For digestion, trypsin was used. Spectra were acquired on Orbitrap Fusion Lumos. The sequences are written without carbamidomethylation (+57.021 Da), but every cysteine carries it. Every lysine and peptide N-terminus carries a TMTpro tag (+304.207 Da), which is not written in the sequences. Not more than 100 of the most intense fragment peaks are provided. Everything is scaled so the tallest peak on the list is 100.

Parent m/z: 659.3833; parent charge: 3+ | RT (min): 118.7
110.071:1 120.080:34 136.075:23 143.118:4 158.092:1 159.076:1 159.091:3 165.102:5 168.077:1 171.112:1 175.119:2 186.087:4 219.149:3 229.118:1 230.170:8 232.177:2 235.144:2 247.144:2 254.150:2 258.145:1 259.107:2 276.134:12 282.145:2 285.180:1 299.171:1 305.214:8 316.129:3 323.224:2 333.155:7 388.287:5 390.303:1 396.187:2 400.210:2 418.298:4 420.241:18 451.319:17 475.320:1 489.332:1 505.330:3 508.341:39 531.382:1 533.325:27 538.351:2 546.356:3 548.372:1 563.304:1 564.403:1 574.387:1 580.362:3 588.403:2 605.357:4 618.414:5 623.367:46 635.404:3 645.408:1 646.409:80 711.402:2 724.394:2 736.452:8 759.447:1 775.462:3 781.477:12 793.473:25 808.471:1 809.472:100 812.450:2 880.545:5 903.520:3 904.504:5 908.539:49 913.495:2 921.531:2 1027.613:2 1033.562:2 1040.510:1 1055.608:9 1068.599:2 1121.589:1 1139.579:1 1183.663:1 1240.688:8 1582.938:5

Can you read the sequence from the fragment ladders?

Taking the precursor at m/z 659.3833 with its charge of 3+, we get a neutral mass of 1975.128 Da.

For the y series, read from the C-terminus and start from water plus a proton (19.018):
y1 451.319: +432.301 = K(+304.21)
y2 508.341: +57.022 = G
y3 623.367: +115.026 = D
y4 736.452: +113.085 = L/I
y5 793.473: +57.021 = G
y6 921.531: +128.058 = Q
y7 1068.599: +147.068 = F
Subtracting the last y ion from MH+: 907.54 = a gap of unknown composition

b ladder, starting at 1.007 for a proton, read from the N-terminus:
b1 420.241: +419.234 = D with the terminal +304.21
b2 533.325: +113.084 = L/I
b3 646.409: +113.084 = L/I
b4 809.472: +163.063 = Y
b5 908.539: +99.067 = V
b6 1055.608: +147.069 = F
b7 1183.663: +128.055 = Q
b8 1240.688: +57.025 = G

Spectrum assigned to DILYVFQGIDGK (calc. 1975.128 Da). Note that the steps do not separate L from I.

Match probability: 0.99
Marked peaks: y1 +K at 451.319, y2 +G at 508.341, y3 +D at 623.367, y4 +I at 736.452, y5 +G at 793.473, y6 +Q at 921.531, y7 +F at 1068.599, b1 +D at 420.241, b2 +I at 533.325, b3 +L at 646.409, b4 +Y at 809.472, b5 +V at 908.539, b6 +F at 1055.608, b7 +Q at 1183.663, b8 +G at 1240.688, y3-H2O at 605.357, y5-H2O at 775.462, y6-H2O at 903.520, y6-NH3 at 904.504, a2 at 505.330, a3 at 618.414, a4 at 781.477, a5 at 880.545, a6 at 1027.613, internal GI-CO at 143.118, internal QG-CO at 158.092, internal GI at 171.112, internal QG at 186.087, internal VF-CO at 219.149, internal ID at 229.118, internal VF at 247.144, internal FQ at 276.134, internal QGI at 299.171, internal FQG at 333.155, Imm-F at 120.080, Imm-Y at 136.075, intact tag at 305.214